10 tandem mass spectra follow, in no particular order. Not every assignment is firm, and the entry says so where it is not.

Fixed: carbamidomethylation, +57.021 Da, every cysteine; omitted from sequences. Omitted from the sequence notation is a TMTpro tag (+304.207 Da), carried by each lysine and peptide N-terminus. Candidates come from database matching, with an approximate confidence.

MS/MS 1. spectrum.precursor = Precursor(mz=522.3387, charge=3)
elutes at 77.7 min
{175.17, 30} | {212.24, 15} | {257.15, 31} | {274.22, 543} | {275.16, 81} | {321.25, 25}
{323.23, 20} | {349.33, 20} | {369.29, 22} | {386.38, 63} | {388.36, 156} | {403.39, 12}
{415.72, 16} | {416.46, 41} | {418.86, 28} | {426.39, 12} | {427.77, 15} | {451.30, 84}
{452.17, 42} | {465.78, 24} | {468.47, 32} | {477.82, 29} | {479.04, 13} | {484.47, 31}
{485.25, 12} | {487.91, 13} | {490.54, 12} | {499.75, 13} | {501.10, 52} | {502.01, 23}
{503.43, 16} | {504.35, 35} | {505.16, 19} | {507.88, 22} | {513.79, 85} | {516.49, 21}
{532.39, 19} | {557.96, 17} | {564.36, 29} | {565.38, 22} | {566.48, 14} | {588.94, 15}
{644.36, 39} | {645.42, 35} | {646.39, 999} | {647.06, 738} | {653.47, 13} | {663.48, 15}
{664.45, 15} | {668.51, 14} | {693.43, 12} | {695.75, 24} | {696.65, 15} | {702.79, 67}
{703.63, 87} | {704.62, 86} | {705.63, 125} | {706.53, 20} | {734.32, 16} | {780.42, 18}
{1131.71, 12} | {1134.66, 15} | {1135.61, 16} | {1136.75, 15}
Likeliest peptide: KVVQLDVR
Conf.: 0.90
Mods: only the fixed ones
Chemical formula: C58[13C]14H127N15[15N]4O18
Precursor error: -0.9 ppm
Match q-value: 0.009
Taxon: Homo sapiens
Residues the ladder does not order: Q4-D6
Fragment assignments:
| m/z | ion |
|---|---|
| 175.17 | y1 |
| 257.15 | y2-NH3 |
| 274.22 | y2 |
| 369.29 | b1(2+) |
| 418.86 | b2(2+) |
| 468.47 | b3(2+) |
| 516.49 | prec-H2O(3+) |
| 646.39 | b6(2+) |

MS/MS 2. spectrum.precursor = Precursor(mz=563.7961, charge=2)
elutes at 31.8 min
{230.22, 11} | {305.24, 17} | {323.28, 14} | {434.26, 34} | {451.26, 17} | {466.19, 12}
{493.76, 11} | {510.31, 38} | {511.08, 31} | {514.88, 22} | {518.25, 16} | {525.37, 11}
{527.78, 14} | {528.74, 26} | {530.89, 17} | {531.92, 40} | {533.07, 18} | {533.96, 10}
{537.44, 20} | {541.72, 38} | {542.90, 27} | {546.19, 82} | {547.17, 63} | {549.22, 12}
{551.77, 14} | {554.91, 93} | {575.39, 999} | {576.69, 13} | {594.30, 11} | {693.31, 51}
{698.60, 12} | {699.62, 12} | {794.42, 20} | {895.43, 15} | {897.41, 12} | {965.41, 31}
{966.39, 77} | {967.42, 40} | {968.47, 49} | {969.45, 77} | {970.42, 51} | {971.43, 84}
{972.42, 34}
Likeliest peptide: ECVTTGR
Conf.: 0.65
Alternatives: anything else, probability 0.35
Fragment assignments:
| m/z | ion |
|---|---|
| 554.91 | prec-H2O(2+) |
| 794.42 | b4 |
| 895.43 | b5 |

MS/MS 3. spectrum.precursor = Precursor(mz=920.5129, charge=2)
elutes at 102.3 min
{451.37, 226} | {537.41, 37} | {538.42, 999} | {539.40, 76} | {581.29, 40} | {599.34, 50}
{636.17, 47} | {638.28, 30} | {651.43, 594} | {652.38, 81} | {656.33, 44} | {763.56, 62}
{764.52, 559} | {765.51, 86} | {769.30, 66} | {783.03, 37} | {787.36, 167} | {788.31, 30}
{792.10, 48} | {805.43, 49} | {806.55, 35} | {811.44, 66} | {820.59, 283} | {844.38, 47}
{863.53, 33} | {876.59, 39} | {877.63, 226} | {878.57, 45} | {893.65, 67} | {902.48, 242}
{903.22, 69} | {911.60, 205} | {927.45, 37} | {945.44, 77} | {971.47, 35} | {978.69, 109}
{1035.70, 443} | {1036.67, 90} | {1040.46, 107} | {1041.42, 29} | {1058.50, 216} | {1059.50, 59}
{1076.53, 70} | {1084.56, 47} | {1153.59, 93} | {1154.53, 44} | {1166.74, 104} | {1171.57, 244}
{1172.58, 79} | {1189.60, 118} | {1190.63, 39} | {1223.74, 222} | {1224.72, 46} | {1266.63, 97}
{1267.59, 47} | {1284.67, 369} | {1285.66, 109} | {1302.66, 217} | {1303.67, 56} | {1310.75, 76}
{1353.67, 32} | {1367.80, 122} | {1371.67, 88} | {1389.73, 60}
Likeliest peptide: no confident match

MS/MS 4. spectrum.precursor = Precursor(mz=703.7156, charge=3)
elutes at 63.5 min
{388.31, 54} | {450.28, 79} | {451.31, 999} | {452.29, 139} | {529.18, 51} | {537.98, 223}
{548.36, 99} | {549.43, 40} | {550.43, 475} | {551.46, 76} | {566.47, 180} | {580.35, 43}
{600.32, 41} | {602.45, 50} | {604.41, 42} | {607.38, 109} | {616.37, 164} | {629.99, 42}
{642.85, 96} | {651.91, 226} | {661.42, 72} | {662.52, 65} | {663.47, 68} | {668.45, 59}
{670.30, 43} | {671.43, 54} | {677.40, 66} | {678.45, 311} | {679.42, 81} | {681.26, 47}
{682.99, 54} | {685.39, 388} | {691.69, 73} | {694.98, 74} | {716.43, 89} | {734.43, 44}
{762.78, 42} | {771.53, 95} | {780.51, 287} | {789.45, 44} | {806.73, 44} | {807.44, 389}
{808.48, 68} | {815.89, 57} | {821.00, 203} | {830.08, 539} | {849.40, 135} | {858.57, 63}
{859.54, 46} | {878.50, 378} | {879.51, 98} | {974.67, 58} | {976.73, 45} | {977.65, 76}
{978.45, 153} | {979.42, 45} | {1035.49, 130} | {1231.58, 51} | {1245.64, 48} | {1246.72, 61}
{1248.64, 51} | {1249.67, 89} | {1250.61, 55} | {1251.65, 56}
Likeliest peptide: no peptide assigned

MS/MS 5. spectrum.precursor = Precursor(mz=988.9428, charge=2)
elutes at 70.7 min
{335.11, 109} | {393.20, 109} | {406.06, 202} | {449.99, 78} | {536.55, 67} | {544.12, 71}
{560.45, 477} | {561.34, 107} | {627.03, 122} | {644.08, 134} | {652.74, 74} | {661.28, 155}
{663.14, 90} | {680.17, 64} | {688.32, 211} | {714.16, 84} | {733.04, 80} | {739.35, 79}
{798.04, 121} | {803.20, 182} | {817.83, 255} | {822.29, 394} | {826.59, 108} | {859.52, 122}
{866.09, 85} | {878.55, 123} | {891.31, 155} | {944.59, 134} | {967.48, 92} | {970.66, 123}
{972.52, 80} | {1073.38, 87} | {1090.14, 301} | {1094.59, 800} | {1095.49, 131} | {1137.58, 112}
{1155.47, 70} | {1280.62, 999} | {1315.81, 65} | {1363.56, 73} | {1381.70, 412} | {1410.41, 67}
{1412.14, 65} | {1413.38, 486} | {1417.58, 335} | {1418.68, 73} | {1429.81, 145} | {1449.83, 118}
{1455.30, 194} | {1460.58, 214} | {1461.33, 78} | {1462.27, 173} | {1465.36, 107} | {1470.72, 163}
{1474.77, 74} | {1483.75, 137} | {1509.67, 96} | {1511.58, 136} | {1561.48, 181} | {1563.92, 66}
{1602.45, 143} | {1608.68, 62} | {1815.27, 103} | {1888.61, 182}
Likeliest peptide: unidentified

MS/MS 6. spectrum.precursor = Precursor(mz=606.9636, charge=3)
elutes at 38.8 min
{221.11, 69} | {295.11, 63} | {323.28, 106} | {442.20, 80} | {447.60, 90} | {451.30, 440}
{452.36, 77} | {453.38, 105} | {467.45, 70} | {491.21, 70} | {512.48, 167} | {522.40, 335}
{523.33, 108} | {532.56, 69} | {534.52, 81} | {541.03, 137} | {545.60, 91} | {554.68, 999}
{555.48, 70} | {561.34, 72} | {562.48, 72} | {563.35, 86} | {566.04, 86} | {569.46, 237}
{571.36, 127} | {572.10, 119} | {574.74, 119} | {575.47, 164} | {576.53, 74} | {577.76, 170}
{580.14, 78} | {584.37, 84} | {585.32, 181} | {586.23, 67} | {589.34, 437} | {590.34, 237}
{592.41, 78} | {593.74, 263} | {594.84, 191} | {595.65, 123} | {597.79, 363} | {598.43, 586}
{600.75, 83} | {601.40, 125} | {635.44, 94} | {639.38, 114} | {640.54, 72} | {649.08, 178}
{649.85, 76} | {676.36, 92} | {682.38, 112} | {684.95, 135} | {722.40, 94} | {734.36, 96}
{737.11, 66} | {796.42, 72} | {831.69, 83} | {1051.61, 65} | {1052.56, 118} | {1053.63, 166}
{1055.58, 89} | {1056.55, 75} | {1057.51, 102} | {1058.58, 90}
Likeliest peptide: HYECENCAK
Conf.: 0.95
Mods: only the fixed ones
Chemical formula: C64[13C]14H121N17[15N]4O24S2
Precursor error: +0.2 ppm
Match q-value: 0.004
Taxon: Homo sapiens
Residues the ladder does not order: Y2-E3
Fragment assignments:
| m/z | ion |
|---|---|
| 442.20 | b1 |
| 447.60 | b4(2+) |
| 451.30 | y1 |
| 452.36 | y1 M+1 |
| 512.48 | b5(2+) |
| 522.40 | y2 |
| 523.33 | y2 M+1 |
| 569.46 | b6(2+) |
| 682.38 | y3 |
| 684.95 | b8(2+) |
| 734.36 | b3 |
| 796.42 | y4 |

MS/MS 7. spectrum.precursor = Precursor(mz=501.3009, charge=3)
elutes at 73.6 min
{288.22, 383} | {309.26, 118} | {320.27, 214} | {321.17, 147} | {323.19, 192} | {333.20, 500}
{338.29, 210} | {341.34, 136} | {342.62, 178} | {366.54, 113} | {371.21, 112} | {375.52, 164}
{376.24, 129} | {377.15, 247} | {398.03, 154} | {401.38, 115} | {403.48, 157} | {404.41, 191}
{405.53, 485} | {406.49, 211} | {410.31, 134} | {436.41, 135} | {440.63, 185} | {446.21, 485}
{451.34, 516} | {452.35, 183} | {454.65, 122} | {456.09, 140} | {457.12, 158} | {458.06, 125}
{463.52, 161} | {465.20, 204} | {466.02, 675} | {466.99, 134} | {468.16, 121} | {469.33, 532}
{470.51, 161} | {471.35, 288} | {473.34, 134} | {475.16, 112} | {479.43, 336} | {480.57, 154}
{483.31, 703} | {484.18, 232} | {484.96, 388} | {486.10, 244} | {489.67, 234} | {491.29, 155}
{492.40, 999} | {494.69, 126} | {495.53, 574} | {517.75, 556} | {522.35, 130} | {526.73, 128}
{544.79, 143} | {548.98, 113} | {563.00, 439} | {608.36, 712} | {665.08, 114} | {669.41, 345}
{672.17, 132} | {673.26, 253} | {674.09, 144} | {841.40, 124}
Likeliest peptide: unassigned

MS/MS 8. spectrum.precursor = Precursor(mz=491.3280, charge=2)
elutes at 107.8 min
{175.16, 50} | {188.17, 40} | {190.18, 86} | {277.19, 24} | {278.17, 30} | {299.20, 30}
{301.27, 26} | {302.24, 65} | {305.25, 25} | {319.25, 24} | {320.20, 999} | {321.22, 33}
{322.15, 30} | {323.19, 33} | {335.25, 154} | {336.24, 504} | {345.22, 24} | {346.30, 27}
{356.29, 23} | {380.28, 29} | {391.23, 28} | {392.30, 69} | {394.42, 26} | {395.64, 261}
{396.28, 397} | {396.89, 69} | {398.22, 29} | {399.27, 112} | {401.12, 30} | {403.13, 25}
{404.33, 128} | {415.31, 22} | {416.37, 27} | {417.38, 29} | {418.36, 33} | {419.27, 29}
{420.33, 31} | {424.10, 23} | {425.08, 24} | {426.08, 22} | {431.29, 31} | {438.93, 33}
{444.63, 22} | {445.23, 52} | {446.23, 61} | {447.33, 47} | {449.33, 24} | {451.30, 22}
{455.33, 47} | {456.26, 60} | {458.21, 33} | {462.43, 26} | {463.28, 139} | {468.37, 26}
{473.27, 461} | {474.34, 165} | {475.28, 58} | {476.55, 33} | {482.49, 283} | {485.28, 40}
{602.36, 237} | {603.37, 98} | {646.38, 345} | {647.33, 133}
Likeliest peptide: unidentified

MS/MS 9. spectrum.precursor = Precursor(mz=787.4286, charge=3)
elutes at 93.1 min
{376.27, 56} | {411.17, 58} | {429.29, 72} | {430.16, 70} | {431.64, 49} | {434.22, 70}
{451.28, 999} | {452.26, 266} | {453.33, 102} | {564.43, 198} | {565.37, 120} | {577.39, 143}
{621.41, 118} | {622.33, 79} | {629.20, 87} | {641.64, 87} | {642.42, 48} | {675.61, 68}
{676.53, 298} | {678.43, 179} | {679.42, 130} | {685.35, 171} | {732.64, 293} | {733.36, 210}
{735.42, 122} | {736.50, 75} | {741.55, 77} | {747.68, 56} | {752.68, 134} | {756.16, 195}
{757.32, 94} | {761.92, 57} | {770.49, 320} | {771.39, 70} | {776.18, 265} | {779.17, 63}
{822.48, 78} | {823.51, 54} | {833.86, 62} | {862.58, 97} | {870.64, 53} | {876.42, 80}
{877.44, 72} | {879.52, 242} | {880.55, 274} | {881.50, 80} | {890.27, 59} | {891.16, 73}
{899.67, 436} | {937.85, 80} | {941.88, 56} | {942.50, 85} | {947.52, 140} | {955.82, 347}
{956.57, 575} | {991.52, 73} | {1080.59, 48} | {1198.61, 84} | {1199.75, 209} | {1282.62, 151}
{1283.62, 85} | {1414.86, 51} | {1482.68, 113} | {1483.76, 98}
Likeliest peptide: no peptide assigned

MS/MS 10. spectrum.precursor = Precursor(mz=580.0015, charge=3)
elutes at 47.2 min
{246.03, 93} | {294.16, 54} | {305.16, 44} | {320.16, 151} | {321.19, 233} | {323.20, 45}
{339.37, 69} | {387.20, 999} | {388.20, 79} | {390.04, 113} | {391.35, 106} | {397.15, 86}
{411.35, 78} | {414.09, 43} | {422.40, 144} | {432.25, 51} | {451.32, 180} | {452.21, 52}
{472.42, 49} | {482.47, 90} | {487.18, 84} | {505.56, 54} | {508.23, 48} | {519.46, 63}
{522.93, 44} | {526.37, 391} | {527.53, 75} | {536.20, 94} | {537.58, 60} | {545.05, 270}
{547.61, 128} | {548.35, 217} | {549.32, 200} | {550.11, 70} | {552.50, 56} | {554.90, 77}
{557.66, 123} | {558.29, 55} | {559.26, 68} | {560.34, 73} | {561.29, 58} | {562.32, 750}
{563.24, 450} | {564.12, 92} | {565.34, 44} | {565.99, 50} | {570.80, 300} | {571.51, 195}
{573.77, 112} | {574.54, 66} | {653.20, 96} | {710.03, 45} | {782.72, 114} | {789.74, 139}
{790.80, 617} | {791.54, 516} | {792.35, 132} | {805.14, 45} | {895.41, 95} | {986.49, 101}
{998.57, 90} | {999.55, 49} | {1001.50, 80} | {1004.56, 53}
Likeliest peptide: unknown

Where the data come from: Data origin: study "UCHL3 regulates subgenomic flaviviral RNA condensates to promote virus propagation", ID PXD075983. Taxon: Homo sapiens. Experimental condition: strain: HEK293; material: streptavidin pulldown of cell lysate; extract: biotinylated proteins (BASU proximity labelling, streptavidin enrichment); mixed conditions: ZIKV sfRNA-BoxB or control RNA motif, Zika virus or mock infection. Cleavage enzyme: trypsin. Spectra from Q Exactive HF, fragmentation method CID. Expect fragment mass errors of up to 0.5 m/z.